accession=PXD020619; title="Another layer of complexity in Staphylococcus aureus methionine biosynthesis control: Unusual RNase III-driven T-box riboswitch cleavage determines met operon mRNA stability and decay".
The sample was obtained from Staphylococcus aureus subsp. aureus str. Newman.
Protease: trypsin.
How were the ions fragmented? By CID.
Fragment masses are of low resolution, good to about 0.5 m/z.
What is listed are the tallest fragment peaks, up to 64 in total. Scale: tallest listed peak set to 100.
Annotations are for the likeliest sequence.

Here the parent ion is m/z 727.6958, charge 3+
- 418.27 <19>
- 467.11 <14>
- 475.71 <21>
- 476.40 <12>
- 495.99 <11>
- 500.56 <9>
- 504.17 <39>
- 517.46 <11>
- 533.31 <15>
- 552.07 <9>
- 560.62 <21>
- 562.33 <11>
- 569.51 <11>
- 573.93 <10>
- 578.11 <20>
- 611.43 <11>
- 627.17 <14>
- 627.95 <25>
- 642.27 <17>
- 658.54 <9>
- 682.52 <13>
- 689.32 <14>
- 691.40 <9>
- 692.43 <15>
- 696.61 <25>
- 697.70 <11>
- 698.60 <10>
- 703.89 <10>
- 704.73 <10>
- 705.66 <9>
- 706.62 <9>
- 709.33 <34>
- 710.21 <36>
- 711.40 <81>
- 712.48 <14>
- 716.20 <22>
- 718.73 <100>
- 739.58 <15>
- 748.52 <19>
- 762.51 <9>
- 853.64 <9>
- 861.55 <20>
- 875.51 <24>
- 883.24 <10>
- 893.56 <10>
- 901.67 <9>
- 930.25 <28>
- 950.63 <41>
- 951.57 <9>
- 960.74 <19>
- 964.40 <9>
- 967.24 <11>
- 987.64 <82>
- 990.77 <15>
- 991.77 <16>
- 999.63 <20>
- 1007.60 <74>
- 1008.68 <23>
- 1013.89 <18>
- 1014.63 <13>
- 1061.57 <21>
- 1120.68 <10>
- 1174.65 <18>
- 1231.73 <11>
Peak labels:
- y(10)++, 504.17
- y(5), 611.43
- y(6), 682.52
- y(7), 739.58
- y(8), 853.64
- b(18)++, 883.24
- y(17)++, 901.67
- y(18)++, 930.25
- y(9), 950.63
- y(9) iso1, 951.57
- y(19)++, 987.64
- y(10), 1007.60
- y(10) iso1, 1008.68
- b(10), 1061.57
- y(11), 1120.68
- b(11), 1174.65
- b(12), 1231.73
Candidates, best first: {"AK[+8.0142]DGASC[+57.0215]VTYIGPNGAGHYVK[+8.0142]": "near certain"}
Formula: C82[13C]12H145N23[15N]4O30S; Matched intensity: 33%; Bond coverage: 11 of 20; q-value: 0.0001; Order not fixed by the main ion series: A1-K2, A5-Y10, G17-H18, Y19-K21